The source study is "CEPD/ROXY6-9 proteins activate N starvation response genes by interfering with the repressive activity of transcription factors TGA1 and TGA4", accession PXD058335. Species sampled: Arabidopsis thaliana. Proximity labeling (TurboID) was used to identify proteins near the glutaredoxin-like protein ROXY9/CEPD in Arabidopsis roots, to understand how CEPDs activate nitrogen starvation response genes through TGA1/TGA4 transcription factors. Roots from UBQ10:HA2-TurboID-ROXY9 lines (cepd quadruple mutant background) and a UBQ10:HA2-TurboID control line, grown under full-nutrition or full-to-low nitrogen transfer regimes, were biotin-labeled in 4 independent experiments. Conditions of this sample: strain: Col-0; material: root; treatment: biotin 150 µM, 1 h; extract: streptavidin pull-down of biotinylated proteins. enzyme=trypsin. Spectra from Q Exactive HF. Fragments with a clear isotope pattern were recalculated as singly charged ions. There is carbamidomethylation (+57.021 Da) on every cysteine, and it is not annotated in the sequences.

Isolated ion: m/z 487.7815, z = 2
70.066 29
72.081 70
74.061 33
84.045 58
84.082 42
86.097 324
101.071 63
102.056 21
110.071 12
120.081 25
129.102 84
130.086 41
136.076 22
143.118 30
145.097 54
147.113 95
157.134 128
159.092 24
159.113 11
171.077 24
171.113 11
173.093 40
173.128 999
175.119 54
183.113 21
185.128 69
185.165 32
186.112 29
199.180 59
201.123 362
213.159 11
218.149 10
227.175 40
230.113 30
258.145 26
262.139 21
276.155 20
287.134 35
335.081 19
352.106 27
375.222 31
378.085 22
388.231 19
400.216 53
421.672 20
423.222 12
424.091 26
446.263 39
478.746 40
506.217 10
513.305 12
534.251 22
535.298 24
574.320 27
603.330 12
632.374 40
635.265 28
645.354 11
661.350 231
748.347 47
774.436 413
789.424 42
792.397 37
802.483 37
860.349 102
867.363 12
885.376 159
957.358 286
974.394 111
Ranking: {"TVISQALS[+27.9949]K": "90%"}
Modifications: formylation on S8
Molecular formula: C42H75N11O15
Calculated monoisotopic mass: 973.5444 Da
Mass error: +4.1 ppm
Matched intensity: 65%
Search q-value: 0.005
Precursor neutral mass: 973.548 Da
Order not shown by the fragments: T1-V2
Marked peaks: immonium V (72.081); a1 (74.061); immonium Q-NH3 (84.045); immonium K-NH3 (84.082); immonium L/I (86.097); immonium Q (101.071); y1-H2O (129.102); y1-NH3 (130.086); y1 (147.113); int(AL-CO) (157.134); a2 (173.128); b2-H2O (183.113); int(AL) (185.128); int(VI-CO) (185.165); b2 (201.123); int(VI) (213.159); y2 (262.139); int(SQA) (287.134); y3 (375.222); int(ISQA) (400.216); y4 (446.263); y5 (574.320); y6 (661.350); y7 (774.436)